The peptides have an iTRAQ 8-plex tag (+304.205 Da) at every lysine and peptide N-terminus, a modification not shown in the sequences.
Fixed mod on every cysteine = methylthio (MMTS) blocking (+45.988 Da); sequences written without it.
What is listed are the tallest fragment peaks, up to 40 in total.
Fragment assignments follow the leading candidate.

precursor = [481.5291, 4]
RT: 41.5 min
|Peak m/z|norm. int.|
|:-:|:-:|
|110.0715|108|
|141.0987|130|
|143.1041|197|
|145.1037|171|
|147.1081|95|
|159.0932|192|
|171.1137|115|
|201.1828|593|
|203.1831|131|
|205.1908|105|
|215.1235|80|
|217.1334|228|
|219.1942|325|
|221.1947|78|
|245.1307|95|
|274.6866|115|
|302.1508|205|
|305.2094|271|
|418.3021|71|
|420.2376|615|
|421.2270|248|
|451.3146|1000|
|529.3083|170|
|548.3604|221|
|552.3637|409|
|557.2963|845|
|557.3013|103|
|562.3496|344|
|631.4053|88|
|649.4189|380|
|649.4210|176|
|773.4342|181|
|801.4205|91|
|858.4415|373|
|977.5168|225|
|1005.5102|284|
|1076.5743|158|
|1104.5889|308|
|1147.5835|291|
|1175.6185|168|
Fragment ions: y1 = 451.3146, y2 = 552.3637, y3 = 649.4189, b1 = 420.2376, b2 = 557.2963, b4 = 801.4205, b5 = 858.4415, b6 = 1005.5102, b7 = 1104.5889, b8 = 1175.6185, y3-H2O = 631.4053, a2 = 529.3083, a6 = 977.5168, int(VA) = 171.1137, int(PF-CO) = 217.1334, int(PF) = 245.1307, int(PFG) = 302.1508, Imm-H = 110.0715
Top candidate: DHPFGFVAVPTK, high, 99%
PTMs: only the fixed ones; Monoisotopic mass: 1922.0875 Da; Precursor error: -0.1 ppm; Share of listed intensity explained: 57%; Bonds covered: 10 of 11; Source protein: SUMO-conjugating enzyme UBC9 (UBE2I, P63279); Residues: 19-30; Protein's organism: Homo sapiens; Precursor neutral mass: 1922.087 Da

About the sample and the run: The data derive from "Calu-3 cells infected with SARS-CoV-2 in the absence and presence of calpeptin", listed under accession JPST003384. Sample organism: Homo sapiens. Conditions of this sample: strain: Calu-3; material: cells. Proteins were digested with trypsin. Measured on TripleTOF 5600.